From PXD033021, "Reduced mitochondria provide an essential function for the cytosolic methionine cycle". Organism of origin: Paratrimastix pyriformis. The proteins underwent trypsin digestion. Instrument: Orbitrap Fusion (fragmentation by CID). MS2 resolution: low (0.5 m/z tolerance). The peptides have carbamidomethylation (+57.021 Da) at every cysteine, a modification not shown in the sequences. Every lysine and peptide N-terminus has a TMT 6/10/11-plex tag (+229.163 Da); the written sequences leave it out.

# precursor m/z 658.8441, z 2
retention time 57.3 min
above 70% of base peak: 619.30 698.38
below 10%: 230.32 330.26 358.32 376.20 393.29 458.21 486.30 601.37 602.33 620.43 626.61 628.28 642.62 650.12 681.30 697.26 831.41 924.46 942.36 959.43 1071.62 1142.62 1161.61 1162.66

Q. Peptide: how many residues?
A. 9 residues.

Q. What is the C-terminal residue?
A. Arginine, R.

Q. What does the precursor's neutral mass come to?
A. It is 1315.674 Da, since (m/z − 1.00728) × 2 gives that value.

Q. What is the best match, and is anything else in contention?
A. QQPDPEFAR
P(correct): 0.99

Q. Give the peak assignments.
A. b4 (698.38), y5 (619.30), y5 isotope (620.43), b2 (486.30), y3 (393.29), b6 (924.46), y7 (831.41), b1 (358.32), parent-H2O^2+ (650.12), b8 (1142.62), y5-H2O (601.37), a1 (330.26)